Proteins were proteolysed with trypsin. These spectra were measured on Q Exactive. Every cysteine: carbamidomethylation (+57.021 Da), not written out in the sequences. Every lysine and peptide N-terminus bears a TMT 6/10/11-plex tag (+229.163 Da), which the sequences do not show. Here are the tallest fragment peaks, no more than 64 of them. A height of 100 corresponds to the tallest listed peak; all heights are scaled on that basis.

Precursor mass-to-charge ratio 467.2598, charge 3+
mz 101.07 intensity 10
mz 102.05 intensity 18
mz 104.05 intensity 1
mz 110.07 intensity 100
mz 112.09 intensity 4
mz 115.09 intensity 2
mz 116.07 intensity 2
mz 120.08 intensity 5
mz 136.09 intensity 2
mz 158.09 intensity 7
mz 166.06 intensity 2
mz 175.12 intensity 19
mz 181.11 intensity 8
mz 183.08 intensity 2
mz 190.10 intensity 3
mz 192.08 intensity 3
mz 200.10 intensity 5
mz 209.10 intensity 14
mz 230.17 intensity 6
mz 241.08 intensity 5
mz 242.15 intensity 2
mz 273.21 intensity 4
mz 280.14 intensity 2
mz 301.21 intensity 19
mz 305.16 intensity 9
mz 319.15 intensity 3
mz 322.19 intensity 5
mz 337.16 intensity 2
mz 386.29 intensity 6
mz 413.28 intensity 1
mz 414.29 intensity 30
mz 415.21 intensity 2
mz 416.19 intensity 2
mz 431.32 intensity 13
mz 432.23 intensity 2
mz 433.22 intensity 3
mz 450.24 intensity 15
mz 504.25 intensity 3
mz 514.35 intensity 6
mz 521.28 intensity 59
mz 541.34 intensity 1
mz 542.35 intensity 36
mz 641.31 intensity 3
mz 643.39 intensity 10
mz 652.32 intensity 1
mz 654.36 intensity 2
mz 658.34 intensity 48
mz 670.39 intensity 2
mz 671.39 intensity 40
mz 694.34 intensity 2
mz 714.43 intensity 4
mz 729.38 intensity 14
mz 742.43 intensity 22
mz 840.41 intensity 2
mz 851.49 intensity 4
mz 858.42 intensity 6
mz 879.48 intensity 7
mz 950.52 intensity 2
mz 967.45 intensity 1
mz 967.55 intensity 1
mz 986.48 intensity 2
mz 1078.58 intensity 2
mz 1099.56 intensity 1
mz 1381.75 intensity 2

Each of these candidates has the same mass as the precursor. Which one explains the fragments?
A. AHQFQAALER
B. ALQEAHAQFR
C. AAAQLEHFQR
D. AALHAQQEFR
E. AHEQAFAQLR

ALQEAHAQFR, choice B. A count of matched b and y ions gives 3 for A, 17 for B, 5 for C, 5 for D and 3 for E.

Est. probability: 99%
Explained peaks:
101.07,Imm-Q
102.05,Imm-E
110.07,Imm-H
112.09,Imm-R-NH3
120.08,Imm-F
158.09,y1-NH3
175.12,y1
181.11,internal AH-CO
200.10,internal AQ
209.10,internal AH
230.17,tag ion
242.15,internal LQ
273.21,a1
280.14,internal AHA
301.21,b1
305.16,y2-NH3
322.19,y2
337.16,internal HAQ
386.29,a2
414.29,b2
432.23,y3-H2O
433.22,y3-NH3
450.24,y3
504.25,y4-NH3
514.35,a3
521.28,y4
542.35,b3
641.31,y5-NH3
643.39,a4
654.36,b4-NH3
658.34,y5
671.39,b4
714.43,a5
729.38,y6
742.43,b5
840.41,y7-H2O
851.49,a6
858.42,y7
879.48,b6
950.52,b7
986.48,y8
1078.58,b8
1099.56,y9